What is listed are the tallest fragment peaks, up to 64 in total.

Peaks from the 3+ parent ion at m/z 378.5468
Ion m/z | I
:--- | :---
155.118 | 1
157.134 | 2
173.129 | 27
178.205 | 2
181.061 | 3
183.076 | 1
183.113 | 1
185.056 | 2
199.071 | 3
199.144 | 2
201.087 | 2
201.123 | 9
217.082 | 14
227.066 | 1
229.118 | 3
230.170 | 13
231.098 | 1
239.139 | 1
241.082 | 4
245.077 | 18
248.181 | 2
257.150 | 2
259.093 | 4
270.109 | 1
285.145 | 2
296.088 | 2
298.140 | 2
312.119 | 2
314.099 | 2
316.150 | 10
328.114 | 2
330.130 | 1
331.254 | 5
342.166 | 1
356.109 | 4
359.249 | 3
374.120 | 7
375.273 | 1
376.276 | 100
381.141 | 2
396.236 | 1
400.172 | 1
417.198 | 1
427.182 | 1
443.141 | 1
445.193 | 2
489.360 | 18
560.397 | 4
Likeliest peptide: SLDEEAIK(+229.16), firm
Modifications: a TMT 6/10/11-plex tag on K8; Elemental formula: C46[13C]4H85N10[15N]O18; Monoisotopic mass: 1132.6179 Da; Error: +0.6 ppm; Share of listed intensity explained: 86%; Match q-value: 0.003; Order not shown by the fragments: S1-L2
Fragment assignments: {"y1+": 376.276, "a2+": 173.129, "internal DE": 245.077, "y2+": 489.360, "internal DE-CO": 217.082, "tag ion": 230.170, "b3+": 316.150, "b2+": 201.123, "internal DEE": 374.120, "internal EE-H2O": 241.082, "internal EE": 259.093, "y3+": 560.397, "internal DEE-H2O": 356.109, "y1-NH3+": 359.249, "internal LD": 229.118, "b3-H2O+": 298.140, "internal EEA-H2O": 312.119, "b4+": 445.193, "internal EA": 201.087, "b4-H2O+": 427.182, "internal EA-H2O": 183.076, "internal DE-H2O": 227.066, "internal EE-CO": 231.098, "internal EEA": 330.130, "a4+": 417.198, "b2-H2O+": 183.113}

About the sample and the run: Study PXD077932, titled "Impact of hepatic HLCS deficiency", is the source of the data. In terms of species, the sample is from Mus musculus. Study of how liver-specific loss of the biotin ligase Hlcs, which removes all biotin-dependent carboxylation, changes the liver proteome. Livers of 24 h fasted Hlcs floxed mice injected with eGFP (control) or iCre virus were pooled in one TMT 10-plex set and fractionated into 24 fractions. Peptides were produced with trypsin as the protease. Spectra from Orbitrap Fusion Lumos, fragmentation method HCD.